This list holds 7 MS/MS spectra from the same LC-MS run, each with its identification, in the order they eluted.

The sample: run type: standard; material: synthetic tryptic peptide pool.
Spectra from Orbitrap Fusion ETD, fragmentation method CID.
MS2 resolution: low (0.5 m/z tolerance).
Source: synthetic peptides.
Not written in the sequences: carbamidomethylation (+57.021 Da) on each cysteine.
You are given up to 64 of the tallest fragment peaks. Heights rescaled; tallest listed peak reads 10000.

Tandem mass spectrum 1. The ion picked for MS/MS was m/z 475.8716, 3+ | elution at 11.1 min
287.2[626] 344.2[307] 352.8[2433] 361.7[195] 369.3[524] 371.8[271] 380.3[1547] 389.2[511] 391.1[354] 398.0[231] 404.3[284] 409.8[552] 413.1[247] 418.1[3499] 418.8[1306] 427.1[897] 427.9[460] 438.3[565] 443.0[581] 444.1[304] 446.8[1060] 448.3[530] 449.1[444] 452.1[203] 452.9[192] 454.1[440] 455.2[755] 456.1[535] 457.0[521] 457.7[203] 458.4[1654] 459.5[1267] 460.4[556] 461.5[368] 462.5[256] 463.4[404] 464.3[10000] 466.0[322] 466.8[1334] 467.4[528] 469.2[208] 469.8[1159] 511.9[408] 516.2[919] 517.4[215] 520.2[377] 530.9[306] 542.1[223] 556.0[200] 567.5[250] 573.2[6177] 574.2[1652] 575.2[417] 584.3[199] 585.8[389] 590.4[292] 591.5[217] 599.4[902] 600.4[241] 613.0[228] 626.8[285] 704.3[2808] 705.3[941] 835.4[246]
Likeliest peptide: EVNHQNMGM(ox)NVH
Posterior probability: 0.99
Monoisotopic mass: 1424.5925 Da
Mass error: +0.3 ppm
Peak identities: 369.3: y3; 516.2: y4; 573.2: y5; 704.3: y6; 599.4: y10++; 427.1: b7++; 418.1: b7-H2O++; 446.8: b8-H2O++; 352.8: y6++ or b6-H2O++; 517.4: y4 isotope; 574.2: y5 isotope; 705.3: y6 isotope

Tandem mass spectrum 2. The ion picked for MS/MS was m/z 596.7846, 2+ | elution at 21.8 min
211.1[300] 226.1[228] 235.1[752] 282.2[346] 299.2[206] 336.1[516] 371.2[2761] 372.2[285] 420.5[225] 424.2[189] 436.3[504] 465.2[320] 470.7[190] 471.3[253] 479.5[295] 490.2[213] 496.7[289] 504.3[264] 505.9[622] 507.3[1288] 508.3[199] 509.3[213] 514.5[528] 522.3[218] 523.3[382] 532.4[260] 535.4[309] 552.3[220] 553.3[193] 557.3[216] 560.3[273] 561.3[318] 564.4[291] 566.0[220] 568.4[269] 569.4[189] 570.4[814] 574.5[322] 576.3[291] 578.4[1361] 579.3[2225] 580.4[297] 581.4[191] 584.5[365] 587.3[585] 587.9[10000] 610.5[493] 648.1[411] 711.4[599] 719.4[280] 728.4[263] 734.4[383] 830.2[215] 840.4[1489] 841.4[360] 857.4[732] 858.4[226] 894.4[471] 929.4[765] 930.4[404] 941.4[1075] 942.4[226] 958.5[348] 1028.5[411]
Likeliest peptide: QGICRLETSE
Posterior probability: 0.99
Monoisotopic mass: 1191.5554 Da
Mass error: -0.6 ppm
Peak identities: 235.1: y2; 336.1: y3; 465.2: y4; 578.4: y5; 734.4: y6; 894.4: y7; 299.2: b3; 728.4: b6; 857.4: b7; 958.5: b8; 560.3: y5-H2O; 282.2: b3-NH3; 711.4: b6-NH3; 840.4: b7-NH3; 941.4: b8-NH3; 1028.5: b9-NH3; 587.9: precursor-H2O++; 841.4: b7-NH3 isotope; 858.4: b7 isotope; 942.4: b8-NH3 isotope

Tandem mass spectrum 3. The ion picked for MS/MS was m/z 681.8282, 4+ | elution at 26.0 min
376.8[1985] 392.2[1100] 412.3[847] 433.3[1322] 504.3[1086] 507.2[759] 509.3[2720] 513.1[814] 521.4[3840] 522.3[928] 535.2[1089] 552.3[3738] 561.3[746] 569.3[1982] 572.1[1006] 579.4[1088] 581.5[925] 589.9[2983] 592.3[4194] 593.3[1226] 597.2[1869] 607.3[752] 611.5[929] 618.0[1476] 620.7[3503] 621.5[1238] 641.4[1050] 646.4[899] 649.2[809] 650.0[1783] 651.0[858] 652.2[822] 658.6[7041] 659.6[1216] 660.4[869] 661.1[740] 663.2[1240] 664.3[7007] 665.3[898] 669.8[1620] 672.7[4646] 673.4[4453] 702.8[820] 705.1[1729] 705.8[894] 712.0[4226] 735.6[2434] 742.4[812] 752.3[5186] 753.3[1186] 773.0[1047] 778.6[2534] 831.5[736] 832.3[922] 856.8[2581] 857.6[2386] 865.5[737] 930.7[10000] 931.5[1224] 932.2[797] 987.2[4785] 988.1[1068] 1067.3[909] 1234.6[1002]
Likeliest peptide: SSHLSKHLLTHSSEPAFLCAECGR
Posterior probability: 0.99
Monoisotopic mass: 2723.2908 Da
Mass error: -2.6 ppm
Peak identities: 392.2: y3; 521.4: y4; 592.3: y5; 752.3: y6; 376.8: y6++; 865.5: y7; 433.3: y7++; 507.2: y8++; 742.4: y13++; 621.5: b11++; 773.0: b14++; 856.8: b16++; 930.7: b17++; 620.7: b17+++; 987.2: b18++; 658.6: b18+++; 1067.3: b19++; 712.0: b19+++; 778.6: b21+++; 504.3: y4-NH3; 522.3: y4 isotope; 593.3: y5 isotope; 753.3: y6 isotope

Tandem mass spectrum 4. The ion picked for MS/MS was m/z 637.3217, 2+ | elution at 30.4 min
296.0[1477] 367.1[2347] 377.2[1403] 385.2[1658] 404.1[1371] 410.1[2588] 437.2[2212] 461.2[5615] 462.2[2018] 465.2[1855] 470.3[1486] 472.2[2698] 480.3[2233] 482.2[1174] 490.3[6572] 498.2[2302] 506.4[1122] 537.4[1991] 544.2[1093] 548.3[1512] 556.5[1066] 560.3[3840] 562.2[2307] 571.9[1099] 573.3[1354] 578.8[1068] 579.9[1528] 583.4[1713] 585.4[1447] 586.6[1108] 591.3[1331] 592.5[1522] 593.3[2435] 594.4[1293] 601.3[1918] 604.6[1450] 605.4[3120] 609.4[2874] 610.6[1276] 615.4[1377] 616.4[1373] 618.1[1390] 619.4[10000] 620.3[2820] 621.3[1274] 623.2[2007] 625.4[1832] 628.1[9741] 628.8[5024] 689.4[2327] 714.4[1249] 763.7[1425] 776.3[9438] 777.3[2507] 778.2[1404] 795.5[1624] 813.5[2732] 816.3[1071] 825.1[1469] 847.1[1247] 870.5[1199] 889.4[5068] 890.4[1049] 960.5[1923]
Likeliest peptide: EALALSEVGNDR
Posterior probability: 0.99
Monoisotopic mass: 1272.6310 Da
Mass error: -1.7 ppm
Peak identities: 404.1: y3; 461.2: y4; 560.3: y5; 689.4: y6; 776.3: y7; 889.4: y8; 960.5: y9; 537.4: y10++; 385.2: b4; 498.2: b5; 714.4: b7; 813.5: b8; 870.5: b9; 367.1: b4-H2O; 480.3: b5-H2O; 795.5: b8-H2O; 628.1: precursor-H2O++; 462.2: y4 isotope; 777.3: y7 isotope; 890.4: y8 isotope

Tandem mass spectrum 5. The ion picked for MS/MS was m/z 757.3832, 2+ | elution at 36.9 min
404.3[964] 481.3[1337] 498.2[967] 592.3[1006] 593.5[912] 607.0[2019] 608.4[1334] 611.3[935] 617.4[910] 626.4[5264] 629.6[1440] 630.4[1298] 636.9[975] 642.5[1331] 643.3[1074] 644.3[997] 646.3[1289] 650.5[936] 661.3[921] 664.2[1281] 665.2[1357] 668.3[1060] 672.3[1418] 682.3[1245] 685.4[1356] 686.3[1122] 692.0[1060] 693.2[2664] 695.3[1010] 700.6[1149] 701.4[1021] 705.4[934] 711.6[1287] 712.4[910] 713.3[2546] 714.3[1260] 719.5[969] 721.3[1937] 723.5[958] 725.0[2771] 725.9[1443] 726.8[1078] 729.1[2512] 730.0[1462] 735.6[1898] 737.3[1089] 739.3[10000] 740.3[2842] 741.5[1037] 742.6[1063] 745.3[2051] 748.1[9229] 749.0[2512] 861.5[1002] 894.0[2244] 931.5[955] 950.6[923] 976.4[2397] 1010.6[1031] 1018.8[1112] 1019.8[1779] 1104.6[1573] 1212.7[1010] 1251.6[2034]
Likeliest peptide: YVFQDSQLEGLSK
Posterior probability: 0.99
Monoisotopic mass: 1512.7460 Da
Mass error: +3.8 ppm
Peak identities: 404.3: y4; 646.3: y6; 861.5: y8; 976.4: y9; 1104.6: y10; 1251.6: y11; 626.4: y11++; 748.1: precursor-H2O++

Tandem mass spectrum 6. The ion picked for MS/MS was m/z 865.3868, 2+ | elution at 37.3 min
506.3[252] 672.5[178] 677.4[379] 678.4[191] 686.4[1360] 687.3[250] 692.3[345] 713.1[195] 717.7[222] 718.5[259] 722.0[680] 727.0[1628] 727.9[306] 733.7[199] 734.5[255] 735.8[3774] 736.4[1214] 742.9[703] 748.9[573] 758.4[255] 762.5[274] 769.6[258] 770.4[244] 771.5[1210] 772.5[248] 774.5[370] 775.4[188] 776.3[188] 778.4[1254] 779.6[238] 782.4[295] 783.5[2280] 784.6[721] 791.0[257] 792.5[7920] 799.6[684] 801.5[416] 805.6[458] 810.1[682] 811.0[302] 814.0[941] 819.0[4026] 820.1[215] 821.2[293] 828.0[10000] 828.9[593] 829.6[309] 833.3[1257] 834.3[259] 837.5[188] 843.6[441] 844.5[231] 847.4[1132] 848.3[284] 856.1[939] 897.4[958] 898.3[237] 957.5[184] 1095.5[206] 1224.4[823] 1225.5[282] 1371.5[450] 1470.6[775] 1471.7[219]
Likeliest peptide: SPDGNHSSDPTEFVLAG
Posterior probability: 0.99
Monoisotopic mass: 1728.7591 Da
Mass error: -0.0 ppm
Peak identities: 506.3: y5; 736.4: y7; 833.3: y8; 782.4: b8; 897.4: b9; 1095.5: b11; 1224.4: b12; 1371.5: b13; 686.4: b13++; 1470.6: b14; 735.8: b14++; 792.5: b15++; 828.0: b16++; 727.0: b14-H2O++; 783.5: b15-H2O++; 819.0: b16-H2O++; 856.1: precursor-H2O++; 834.3: y8 isotope; 898.3: b9 isotope; 1225.5: b12 isotope; 1471.7: b14 isotope

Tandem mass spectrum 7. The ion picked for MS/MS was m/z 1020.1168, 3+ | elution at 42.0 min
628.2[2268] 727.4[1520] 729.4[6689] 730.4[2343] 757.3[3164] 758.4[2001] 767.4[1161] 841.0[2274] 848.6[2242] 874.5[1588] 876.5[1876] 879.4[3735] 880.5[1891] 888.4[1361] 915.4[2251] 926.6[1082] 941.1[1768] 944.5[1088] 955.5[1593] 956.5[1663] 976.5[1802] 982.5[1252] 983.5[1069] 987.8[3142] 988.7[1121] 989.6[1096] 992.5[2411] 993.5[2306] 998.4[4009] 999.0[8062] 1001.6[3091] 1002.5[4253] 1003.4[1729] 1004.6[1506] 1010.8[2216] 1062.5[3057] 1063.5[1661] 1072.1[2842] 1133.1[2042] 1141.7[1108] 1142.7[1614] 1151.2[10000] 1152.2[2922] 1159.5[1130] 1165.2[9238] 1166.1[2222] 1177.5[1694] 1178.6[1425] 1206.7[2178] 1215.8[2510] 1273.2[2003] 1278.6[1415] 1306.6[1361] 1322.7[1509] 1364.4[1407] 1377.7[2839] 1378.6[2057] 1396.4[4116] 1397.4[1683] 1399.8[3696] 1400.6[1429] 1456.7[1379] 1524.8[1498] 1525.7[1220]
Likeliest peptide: HEM(ox)VDEPPVVCSHFAEDFWPEQDIK selected as M+1
Posterior probability: 0.99
Monoisotopic mass: 3056.3321 Da
Peak identities: 729.4: y6; 915.4: y7; 1062.5: y8; 1177.5: y9; 1306.6: y10; 1377.7: y11; 1524.8: y12; 1151.2: y19++; 1215.8: y20++; 1273.2: y21++; 1322.7: y22++; 1396.4: y23++; 628.2: b5; 757.3: b6; 767.4: b13++; 841.0: b14++; 876.5: b15++; 941.1: b16++; 998.4: b17++; 1072.1: b18++; 1165.2: b19++; 1399.8: b23++; 1159.5: y9-H2O; 730.4: y6 isotope; 758.4: b6 isotope; 1063.5: y8 isotope; 1178.6: y9 isotope; 1378.6: y11 isotope; 1525.7: y12 isotope